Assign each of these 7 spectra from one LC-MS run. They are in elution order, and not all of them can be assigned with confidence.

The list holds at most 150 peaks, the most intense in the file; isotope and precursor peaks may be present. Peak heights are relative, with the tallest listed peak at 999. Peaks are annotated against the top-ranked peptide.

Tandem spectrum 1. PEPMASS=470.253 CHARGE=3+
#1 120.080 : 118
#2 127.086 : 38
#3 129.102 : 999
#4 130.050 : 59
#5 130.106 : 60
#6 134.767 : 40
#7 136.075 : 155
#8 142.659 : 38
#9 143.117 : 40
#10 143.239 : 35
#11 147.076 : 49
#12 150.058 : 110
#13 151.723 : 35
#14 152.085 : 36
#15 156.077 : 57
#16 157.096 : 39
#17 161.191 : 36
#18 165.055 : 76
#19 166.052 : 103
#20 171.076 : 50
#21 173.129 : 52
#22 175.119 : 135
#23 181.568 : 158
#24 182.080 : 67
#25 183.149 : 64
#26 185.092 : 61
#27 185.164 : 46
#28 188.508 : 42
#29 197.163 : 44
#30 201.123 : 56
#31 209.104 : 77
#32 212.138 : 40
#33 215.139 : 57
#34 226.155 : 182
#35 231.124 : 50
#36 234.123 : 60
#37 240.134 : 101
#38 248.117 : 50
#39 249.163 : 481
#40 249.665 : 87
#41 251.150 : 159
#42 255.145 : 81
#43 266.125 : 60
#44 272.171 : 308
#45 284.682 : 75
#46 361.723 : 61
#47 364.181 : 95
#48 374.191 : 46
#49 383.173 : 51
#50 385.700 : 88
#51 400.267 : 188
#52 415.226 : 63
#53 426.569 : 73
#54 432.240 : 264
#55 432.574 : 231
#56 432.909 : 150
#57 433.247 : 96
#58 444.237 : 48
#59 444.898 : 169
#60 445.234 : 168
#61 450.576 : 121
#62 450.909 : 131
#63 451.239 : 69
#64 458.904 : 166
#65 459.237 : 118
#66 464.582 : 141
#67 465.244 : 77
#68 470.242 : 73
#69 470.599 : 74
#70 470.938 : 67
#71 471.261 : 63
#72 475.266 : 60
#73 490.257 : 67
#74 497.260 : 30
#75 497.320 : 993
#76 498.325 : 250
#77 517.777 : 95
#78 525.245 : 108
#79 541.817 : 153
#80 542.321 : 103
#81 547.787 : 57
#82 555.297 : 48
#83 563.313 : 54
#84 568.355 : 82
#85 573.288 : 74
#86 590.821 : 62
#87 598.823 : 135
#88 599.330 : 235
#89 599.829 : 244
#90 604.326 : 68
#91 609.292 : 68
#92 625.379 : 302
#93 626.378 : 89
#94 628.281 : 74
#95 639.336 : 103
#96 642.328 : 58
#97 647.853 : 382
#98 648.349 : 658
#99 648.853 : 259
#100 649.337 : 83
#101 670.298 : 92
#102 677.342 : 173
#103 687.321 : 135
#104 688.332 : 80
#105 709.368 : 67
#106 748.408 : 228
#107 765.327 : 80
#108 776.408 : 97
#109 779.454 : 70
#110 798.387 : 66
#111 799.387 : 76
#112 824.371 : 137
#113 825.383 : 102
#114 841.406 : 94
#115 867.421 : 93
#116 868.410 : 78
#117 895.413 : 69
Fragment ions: 120.080: immonium F | 175.119: y1 | 249.163: y4^2+ | 249.665: y4^2+ iso1 | 255.145: y2-17 | 272.171: y2 | 284.682: y5^2+ | 361.723: y7^2+ | 400.267: y3 | 432.240: y12^3+ | 432.574: y12^3+ iso1 | 432.909: y12^3+ iso2 | 433.247: y12^3+ iso3 | 464.582: precursor-17^3+ | 497.320: y4 | 498.325: y4 iso1 | 541.817: y10^2+ | 542.321: y10^2+ iso1 | 568.355: y5 | 590.821: y11-17^2+ | 599.330: y11^2+ | 599.829: y11^2+ iso1 | 625.379: y6 | 626.378: y6 iso1 | 639.336: y12-17^2+ | 647.853: y12^2+ | 670.298: b6-17 | 687.321: b6 | 779.454: y8 | 824.371: b8-17 | 841.406: b8 | 895.413: b9-17
Likeliest peptide: NPDRFGPGAPKPR, secure
Molecular formula: C62H97N21O17; From protein: Cholesterol 24-hydroxylase (CYP46A1, Q9Y6A2); Organism: Homo sapiens; Observed mass: 1407.737 Da; Cleavage: one end was not made by the enzyme

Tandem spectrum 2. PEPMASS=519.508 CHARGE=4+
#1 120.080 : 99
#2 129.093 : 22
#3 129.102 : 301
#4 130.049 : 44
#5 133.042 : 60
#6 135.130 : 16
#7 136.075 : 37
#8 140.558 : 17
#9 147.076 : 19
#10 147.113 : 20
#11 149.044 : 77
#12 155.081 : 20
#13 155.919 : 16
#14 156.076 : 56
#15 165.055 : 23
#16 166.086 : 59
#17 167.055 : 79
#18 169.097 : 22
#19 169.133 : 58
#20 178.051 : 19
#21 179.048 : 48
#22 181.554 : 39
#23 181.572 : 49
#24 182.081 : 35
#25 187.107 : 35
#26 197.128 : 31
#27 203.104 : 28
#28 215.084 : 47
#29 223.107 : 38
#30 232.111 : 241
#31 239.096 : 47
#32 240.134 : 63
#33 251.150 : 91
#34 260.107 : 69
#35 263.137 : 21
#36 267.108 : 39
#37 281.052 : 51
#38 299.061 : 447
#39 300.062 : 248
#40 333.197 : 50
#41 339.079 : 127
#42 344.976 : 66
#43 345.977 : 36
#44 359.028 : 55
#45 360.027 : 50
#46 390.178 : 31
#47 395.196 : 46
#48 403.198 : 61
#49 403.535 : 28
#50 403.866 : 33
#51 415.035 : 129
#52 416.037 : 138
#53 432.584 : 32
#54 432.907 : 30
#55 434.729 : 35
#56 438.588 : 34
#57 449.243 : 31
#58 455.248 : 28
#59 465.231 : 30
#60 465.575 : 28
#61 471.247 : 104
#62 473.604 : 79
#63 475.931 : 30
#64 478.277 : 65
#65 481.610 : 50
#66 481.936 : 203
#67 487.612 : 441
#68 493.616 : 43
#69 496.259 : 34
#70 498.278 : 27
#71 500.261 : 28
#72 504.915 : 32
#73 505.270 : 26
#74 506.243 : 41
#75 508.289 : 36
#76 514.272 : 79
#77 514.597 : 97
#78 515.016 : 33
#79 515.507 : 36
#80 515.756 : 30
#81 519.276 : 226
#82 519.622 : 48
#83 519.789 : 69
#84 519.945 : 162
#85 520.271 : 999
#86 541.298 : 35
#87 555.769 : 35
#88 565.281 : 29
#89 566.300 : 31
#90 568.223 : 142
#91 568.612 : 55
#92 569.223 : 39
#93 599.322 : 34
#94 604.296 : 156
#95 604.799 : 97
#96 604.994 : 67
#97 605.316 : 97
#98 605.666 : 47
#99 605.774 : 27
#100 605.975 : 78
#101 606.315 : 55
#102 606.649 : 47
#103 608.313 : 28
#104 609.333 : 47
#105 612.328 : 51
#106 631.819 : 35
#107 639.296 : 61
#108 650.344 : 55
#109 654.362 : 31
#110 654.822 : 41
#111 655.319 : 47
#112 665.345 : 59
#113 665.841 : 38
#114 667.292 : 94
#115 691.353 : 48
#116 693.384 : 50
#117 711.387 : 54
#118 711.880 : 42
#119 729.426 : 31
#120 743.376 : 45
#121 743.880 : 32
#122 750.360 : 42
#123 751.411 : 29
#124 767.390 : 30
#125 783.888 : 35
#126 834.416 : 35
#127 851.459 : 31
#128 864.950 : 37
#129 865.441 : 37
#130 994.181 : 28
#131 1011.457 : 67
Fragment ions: 133.042: a1 | 179.048: y1 | 232.111: a2 | 260.107: b2 | 339.079: y2 | 403.198: y10^3+ | 403.535: y10^3+ iso1 | 403.866: y10^3+ iso2 | 434.729: b7^2+ | 506.243: y8^2+ | 508.289: int. LHEK | 541.298: int. PVSEK | 555.769: y9^2+ | 568.223: y4 | 569.223: y4 iso1 | 604.296: y10^2+ | 604.799: y10^2+ iso1 | 605.975: y15^3+ | 606.315: y15^3+ iso1 | 606.649: y15^3+ iso2 | 631.819: b11-18^2+ | 639.296: b5 | 654.822: y11^2+ | 655.319: y11^2+ iso1 | 667.292: y5 | 750.360: b6-17 | 767.390: b6 | 1011.457: y8
Likeliest peptide: C[Carbamidomethyl]VLHEKTPVSEKVTKC[Carbamidomethyl]C[Carbamidomethyl], secure
Molecular formula: C86H147N25O28S3; From protein: Albumin (ALB, P02769); Organism: Bos taurus; Observed mass: 2074.003 Da; Cleavage: one end was not made by the enzyme

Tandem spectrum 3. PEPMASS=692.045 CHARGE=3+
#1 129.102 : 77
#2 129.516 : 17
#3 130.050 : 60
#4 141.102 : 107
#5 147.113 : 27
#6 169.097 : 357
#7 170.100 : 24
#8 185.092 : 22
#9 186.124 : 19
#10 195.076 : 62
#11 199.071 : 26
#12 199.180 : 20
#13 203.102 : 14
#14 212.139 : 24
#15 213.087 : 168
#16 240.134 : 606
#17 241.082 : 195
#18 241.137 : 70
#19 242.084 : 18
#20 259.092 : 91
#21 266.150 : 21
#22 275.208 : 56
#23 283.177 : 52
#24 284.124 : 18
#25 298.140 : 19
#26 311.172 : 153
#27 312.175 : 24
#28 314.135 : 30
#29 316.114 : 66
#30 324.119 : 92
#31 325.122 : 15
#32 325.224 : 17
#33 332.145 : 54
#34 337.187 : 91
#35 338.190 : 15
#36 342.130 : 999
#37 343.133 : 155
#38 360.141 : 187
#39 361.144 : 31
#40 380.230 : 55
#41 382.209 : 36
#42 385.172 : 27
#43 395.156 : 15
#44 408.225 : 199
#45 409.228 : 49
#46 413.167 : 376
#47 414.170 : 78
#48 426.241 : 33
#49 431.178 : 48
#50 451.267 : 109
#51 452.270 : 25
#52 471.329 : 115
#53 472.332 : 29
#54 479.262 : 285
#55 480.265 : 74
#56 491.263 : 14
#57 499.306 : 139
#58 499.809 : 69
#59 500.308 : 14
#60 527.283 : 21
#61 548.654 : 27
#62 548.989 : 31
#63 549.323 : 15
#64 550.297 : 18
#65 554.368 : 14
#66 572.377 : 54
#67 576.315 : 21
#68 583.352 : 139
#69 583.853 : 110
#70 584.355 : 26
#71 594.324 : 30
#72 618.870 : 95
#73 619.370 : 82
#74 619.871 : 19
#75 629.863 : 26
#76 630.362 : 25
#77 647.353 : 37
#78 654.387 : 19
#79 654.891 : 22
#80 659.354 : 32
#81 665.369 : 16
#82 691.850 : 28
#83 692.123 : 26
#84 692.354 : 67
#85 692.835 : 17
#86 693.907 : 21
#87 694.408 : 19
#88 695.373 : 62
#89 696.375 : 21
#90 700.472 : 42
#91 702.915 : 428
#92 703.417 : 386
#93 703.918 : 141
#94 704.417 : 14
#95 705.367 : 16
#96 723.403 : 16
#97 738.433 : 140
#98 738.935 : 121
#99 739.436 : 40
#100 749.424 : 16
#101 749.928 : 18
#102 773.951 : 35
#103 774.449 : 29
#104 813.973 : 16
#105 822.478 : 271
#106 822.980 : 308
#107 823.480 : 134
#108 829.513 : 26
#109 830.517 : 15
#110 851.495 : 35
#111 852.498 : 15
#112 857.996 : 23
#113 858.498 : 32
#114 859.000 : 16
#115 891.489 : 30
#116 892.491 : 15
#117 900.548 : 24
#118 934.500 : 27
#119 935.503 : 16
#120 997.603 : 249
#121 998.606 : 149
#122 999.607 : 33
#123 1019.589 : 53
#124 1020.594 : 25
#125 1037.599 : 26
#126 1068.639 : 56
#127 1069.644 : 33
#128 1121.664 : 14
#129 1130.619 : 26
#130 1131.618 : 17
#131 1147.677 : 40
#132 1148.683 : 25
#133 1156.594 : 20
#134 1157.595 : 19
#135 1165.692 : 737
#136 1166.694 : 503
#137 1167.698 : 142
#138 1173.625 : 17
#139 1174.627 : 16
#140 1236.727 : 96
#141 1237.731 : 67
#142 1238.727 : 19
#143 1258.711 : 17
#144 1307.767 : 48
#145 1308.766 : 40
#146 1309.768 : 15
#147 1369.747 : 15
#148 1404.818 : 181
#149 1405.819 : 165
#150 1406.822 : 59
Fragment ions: 382.209: b9-18^2+ | 576.315: y11^2+ | 647.353: y13^2+ | 900.548: y9 | 1019.589: y10-18 | 1020.594: y10-18 iso1 | 1037.599: y10 | 1156.594: b13-18 | 1157.595: b13-18 iso1
Likeliest peptide: RAGPAALGSAANHSAALLGRGR, outside chance; alternatively APAPPAAGPAPPPESPHKRNL as its M+2 isotope, outside chance
Observed mass: 2073.113 Da

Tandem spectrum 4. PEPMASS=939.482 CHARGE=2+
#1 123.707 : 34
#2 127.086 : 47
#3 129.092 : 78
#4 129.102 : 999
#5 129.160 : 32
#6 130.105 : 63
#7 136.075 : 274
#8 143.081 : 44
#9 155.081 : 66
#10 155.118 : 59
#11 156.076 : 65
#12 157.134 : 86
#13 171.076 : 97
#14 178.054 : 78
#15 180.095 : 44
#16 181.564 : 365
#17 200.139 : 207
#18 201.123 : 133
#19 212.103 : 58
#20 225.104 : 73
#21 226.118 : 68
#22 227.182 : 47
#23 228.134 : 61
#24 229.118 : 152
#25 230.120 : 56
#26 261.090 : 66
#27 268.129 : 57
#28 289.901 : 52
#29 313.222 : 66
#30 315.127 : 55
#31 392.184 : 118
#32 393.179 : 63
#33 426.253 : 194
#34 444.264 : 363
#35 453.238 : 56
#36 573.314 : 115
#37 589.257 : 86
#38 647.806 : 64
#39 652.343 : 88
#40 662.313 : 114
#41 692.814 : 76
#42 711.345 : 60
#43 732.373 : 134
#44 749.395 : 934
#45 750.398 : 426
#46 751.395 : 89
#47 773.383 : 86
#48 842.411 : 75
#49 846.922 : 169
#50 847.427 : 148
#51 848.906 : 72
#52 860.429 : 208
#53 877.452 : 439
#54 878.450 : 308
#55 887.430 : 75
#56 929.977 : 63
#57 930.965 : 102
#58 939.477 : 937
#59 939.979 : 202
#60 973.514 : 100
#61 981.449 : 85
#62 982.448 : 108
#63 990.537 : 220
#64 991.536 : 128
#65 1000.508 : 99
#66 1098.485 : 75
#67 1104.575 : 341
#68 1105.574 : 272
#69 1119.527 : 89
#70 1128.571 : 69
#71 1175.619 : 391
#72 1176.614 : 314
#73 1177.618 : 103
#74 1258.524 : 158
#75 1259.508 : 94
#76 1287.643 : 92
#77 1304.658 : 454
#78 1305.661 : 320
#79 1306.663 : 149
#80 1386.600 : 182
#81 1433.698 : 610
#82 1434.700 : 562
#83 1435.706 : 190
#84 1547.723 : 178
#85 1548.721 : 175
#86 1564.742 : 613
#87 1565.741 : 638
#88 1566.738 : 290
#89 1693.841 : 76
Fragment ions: 136.075: immonium Y | 157.134: a2 | 200.139: int. AK | 201.123: int. VT | 212.103: int. PN | 226.118: int. QP | 228.134: int. NI | 261.090: int. ME | 313.222: b3 | 315.127: int. EAN | 426.253: b4-18 | 444.264: b4 | 652.343: y5 | 732.373: y6-17 | 749.395: y6 | 750.398: y6 iso1 | 751.395: y6 iso2 | 773.383: b7 | 846.922: y14^2+ | 847.427: y14^2+ iso1 | 860.429: y7-17 | 877.452: y7 | 878.450: y7 iso1 | 887.430: b8 | 929.977: precursor-18^2+ | 973.514: y8-17 | 990.537: y8 | 991.536: y8 iso1 | 1000.508: b9 | 1104.575: y9 | 1105.574: y9 iso1 | 1128.571: b10 | 1175.619: y10 | 1176.614: y10 iso1 | 1177.618: y10 iso2 | 1287.643: y11-17 | 1304.658: y11 | 1305.661: y11 iso1 | 1306.663: y11 iso2 | 1433.698: y12 | 1434.700: y12 iso1 | 1435.706: y12 iso2 | 1547.723: y13-17 | 1548.721: y13-17 iso1 | 1564.742: y13 | 1565.741: y13 iso1 | 1566.738: y13 iso2
Likeliest peptide: LAKMEEANIQPNRVTY as its M+1 isotope, secure
Molecular formula: C81H133N23O26S; From protein: Leucine-rich PPR motif-containing protein, mitochondrial (LRPPRC, P42704); Organism: Homo sapiens; Observed mass: 1876.949 Da (M+1 peak)

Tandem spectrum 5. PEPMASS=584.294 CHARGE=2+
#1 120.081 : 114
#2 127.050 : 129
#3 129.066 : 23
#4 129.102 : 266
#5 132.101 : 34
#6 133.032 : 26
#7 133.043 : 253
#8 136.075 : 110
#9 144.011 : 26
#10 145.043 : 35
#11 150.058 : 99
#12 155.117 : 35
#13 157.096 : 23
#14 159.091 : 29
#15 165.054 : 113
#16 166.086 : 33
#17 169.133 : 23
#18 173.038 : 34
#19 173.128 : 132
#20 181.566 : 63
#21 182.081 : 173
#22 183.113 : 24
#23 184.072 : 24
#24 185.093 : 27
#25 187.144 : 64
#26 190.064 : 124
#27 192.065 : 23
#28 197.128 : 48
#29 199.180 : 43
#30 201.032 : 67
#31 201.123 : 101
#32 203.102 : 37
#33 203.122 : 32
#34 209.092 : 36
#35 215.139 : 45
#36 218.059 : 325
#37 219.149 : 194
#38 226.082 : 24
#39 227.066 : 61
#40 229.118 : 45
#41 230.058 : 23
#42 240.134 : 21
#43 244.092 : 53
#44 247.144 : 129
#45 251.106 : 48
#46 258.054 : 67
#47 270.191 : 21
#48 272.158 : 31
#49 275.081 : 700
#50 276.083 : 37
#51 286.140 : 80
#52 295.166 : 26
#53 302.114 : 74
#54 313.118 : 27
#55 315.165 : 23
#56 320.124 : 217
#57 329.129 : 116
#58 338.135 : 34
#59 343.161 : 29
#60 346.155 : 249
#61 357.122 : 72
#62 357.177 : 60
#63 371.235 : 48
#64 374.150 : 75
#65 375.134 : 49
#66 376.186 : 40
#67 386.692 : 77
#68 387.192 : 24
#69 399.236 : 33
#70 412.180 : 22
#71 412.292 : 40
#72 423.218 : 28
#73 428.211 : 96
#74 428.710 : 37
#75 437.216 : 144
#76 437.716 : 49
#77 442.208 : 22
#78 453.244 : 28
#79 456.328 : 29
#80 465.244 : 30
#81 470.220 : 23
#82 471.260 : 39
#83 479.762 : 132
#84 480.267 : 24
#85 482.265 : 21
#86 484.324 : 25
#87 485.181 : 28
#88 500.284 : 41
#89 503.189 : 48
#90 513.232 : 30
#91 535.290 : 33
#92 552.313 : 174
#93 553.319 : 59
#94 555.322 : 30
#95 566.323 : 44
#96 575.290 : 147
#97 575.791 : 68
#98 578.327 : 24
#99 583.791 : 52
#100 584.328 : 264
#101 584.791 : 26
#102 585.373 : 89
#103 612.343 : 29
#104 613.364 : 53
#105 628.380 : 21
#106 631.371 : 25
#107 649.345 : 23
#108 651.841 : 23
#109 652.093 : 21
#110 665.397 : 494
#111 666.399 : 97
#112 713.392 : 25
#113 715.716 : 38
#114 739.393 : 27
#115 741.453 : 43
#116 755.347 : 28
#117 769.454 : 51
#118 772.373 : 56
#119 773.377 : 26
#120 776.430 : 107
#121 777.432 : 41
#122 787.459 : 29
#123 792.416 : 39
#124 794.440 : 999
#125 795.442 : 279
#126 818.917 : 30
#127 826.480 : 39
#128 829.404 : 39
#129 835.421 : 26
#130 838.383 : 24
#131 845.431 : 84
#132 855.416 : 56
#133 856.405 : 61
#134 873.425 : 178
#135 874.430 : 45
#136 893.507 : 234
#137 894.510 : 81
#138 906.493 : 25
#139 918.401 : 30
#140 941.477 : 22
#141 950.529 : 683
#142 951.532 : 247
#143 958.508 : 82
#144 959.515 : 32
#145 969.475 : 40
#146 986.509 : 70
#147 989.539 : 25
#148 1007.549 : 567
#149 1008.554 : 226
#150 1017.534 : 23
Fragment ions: 129.102: int. GV-28 | 133.043: a1 | 136.075: immonium Y | 157.096: int. GV | 182.081: y1 | 187.144: int. TI-28 | 190.064: a2 | 197.128: int. TI-18 | 201.123: int. VE-28 | 215.139: int. TI | 218.059: b2 | 229.118: int. VE | 270.191: int. IR | 275.081: b3 | 276.083: b3 iso1 | 286.140: int. GVE | 295.166: y2 | 343.161: int. GGVE | 346.155: a4 | 374.150: b4 | 386.692: b7^2+ | 387.192: b7^2+ iso1 | 399.236: int. EIR | 428.211: b8-18^2+ | 428.710: b8-18^2+ iso1 | 437.216: b8^2+ | 437.716: b8^2+ iso1 | 484.324: int. IRTI | 485.181: b5-18 | 500.284: int. EIRT | 503.189: b5 | 535.290: y4-17 | 552.313: y4 | 553.319: y4 iso1 | 575.290: precursor-18^2+ | 575.791: precursor-18^2+ iso1 | 665.397: y5 | 666.399: y5 iso1 | 755.347: b7-17 | 772.373: b7 | 773.377: b7 iso1 | 776.430: y6-18 | 777.432: y6-18 iso1 | 794.440: y6 | 795.442: y6 iso1 | 845.431: a8 | 855.416: b8-18 | 856.405: b8-17 | 873.425: b8 | 874.430: b8 iso1 | 893.507: y7 | 894.510: y7 iso1 | 950.529: y8 | 951.532: y8 iso1 | 958.508: a9 | 959.515: a9 iso1 | 969.475: b9-17 | 986.509: b9 | 989.539: y9-18 | 1007.549: y9 | 1008.554: y9 iso1
Likeliest peptide: C[Carbamidomethyl]GGVEIRTIY, secure
Molecular formula: C50H82N14O16S; From protein: Synaptojanin-1 (SYNJ1, O43426); Organism: Homo sapiens; Observed mass: 1166.573 Da; Cleavage: one end was not made by the enzyme

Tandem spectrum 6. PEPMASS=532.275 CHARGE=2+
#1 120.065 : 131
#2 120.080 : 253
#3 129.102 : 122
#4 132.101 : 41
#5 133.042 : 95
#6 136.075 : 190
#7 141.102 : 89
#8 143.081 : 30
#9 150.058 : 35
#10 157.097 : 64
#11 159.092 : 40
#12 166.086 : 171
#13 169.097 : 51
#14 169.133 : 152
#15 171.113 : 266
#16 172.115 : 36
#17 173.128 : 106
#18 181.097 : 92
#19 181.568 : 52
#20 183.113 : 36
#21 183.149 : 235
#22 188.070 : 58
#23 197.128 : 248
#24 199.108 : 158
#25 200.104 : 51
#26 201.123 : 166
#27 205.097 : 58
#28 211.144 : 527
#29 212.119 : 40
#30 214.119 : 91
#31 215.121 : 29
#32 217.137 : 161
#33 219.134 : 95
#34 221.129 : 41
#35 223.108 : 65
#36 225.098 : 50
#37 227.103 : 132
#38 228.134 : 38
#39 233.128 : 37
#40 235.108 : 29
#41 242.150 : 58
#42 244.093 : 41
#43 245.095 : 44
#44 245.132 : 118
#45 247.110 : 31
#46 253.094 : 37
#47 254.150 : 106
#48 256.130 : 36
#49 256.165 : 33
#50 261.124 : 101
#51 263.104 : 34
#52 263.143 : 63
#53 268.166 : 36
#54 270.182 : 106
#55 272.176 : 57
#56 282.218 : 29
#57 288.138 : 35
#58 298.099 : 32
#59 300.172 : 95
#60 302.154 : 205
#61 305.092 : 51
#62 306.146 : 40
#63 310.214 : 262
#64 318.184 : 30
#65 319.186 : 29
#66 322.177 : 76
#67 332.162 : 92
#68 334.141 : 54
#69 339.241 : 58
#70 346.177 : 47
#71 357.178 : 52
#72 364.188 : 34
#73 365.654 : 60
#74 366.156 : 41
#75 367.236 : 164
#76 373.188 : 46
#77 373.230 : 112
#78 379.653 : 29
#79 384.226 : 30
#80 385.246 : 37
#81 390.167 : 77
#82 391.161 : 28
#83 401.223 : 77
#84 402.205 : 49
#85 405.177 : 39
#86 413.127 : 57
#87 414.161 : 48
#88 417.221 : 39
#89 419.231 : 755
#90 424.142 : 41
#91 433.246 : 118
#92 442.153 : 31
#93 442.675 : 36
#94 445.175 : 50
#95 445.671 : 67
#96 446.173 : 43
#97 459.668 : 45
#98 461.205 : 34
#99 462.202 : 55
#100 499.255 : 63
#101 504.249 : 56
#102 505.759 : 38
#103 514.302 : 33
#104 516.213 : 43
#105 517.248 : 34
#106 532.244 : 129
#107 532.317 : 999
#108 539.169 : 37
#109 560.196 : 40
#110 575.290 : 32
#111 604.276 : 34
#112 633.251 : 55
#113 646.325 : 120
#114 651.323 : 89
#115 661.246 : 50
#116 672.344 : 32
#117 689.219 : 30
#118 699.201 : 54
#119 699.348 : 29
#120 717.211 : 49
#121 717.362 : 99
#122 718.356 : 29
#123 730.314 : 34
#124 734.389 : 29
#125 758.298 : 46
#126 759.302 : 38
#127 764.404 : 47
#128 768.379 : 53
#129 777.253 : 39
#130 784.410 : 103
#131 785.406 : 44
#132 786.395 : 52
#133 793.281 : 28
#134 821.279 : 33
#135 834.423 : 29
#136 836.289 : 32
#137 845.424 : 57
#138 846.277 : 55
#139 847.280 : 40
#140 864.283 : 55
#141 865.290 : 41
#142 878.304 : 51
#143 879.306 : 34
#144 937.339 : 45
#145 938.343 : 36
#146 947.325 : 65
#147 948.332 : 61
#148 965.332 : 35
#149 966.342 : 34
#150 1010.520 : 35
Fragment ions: 120.065: y1 | 120.080: immonium F | 143.081: b2 | 201.123: y2-18 | 219.134: y2 | 256.165: b3 | 384.226: b4 | 499.255: b5 | 646.325: b6 | 699.348: b7-18 | 717.362: b7 | 845.424: b8
Likeliest peptide: AALQDFAQVT, probable
Molecular formula: C47H74N12O16; From protein: Cytoplasmic FMR1-interacting protein 2 (CYFIP2, Q96F07); Organism: Homo sapiens; Observed mass: 1062.535 Da; Cleavage: one end was not made by the enzyme

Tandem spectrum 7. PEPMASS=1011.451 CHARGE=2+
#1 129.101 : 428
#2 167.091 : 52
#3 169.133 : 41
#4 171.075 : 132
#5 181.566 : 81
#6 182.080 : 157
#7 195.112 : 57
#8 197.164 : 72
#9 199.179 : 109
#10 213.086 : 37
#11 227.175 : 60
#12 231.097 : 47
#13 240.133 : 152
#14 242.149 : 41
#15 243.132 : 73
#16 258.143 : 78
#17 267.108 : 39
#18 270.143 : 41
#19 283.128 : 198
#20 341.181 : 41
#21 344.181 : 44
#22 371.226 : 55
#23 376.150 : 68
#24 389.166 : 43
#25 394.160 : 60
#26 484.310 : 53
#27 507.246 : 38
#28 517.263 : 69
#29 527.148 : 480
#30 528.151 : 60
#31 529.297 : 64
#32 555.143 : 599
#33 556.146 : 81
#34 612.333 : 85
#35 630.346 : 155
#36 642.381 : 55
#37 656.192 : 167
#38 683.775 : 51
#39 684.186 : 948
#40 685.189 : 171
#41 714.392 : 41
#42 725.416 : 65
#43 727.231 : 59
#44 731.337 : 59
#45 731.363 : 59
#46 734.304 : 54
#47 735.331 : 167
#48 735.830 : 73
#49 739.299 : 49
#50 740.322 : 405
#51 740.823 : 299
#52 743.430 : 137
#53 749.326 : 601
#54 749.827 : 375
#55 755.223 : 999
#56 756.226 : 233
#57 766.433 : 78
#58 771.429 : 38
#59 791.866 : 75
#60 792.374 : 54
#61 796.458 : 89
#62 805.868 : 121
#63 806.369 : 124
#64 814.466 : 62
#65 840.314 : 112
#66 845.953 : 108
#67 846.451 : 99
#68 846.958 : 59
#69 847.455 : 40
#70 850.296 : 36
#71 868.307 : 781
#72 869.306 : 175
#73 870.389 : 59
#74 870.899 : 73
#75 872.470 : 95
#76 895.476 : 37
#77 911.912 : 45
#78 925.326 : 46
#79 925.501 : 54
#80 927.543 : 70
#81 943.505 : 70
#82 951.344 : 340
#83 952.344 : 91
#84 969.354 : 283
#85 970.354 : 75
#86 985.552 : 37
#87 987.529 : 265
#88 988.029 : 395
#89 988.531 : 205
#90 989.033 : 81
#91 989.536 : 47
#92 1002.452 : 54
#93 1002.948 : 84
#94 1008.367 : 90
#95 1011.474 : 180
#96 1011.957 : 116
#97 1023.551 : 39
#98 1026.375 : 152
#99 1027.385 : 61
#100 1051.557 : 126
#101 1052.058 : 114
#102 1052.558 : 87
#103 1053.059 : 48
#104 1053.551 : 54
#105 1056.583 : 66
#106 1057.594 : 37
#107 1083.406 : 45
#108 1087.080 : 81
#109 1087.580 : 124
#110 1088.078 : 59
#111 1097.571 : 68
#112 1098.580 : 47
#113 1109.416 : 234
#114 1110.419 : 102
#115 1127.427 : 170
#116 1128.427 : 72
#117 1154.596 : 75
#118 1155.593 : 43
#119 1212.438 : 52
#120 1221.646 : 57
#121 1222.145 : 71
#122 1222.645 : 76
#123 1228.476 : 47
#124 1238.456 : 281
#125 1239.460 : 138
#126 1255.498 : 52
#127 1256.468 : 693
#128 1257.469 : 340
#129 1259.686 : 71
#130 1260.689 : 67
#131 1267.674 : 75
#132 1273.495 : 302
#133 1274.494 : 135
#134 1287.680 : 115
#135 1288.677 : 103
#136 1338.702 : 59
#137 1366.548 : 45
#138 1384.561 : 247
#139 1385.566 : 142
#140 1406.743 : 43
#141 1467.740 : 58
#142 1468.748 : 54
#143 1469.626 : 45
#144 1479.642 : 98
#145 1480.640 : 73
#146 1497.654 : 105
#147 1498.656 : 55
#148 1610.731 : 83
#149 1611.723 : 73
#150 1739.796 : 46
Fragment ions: 182.080: y1 | 199.179: int. LI-28 | 213.086: int. TE-18 | 227.175: int. LI | 231.097: int. TE | 240.133: int. EK-18 | 243.132: int. IE | 258.143: int. EK | 267.108: int. HE | 283.128: y2 | 344.181: int. IET | 371.226: int. EKL | 389.166: int. TGTE | 394.160: y3-18 | 484.310: int. EKLI | 507.246: y4-18 | 527.148: a5 | 528.151: a5 iso1 | 555.143: b5 | 556.146: b5 iso1 | 656.192: a6 | 683.775: b13-18^2+ | 684.186: b6 | 685.189: b6 iso1 | 727.231: a7 | 740.322: b14-18^2+ | 740.823: b14-18^2+ iso1 | 749.326: b14^2+ | 749.827: b14^2+ iso1 | 755.223: b7 | 756.226: b7 iso1 | 766.433: y6 | 805.868: b15^2+ | 806.369: b15^2+ iso1 | 840.314: a8 | 850.296: b8-18 | 868.307: b8 | 869.306: b8 iso1 | 870.389: b16^2+ | 895.476: y7 | 911.912: b17-18^2+ | 951.344: b9-18 | 952.344: b9-18 iso1 | 969.354: b9 | 970.354: b9 iso1 | 1002.452: precursor-18^2+ | 1002.948: precursor-18^2+ iso1 | 1008.367: b10-18 | 1026.375: b10 | 1027.385: b10 iso1 | 1109.416: b11-18 | 1110.419: b11-18 iso1 | 1127.427: b11 | 1128.427: b11 iso1 | 1154.596: y10 | 1155.593: y10 iso1 | 1228.476: a12 | 1238.456: b12-18 | 1239.460: b12-18 iso1 | 1256.468: b12 | 1257.469: b12 iso1 | 1267.674: y11 | 1338.702: y12 | 1366.548: b13-18 | 1384.561: b13 | 1385.566: b13 iso1 | 1479.642: b14-18 | 1480.640: b14-18 iso1 | 1497.654: b14 | 1498.656: b14 iso1 | 1610.731: b15 | 1611.723: b15 iso1
Likeliest peptide: C[Pyro-carbamidomethyl]GC[Carbamidomethyl]GHEALTGTEKLIETY, favoured
Observed mass: 2020.887 Da

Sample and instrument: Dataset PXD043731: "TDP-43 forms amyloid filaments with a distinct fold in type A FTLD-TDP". Biological source: Homo sapiens. The study determines cryo-EM structures of assembled TDP-43 filaments from prefrontal cortex of individuals with type A FTLD-TDP. Mass spectrometry of the sarkosyl-insoluble, pronase-treated filament fraction was used to identify post-translational modifications of assembled TDP-43. The two runs are STAGE-tip fractions of chymotryptic digests; there is no control group. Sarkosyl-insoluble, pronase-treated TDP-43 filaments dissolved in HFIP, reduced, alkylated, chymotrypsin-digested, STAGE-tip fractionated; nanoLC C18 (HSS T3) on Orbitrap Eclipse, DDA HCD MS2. Enzyme: chymotrypsin. These are HCD spectra acquired on Orbitrap Eclipse.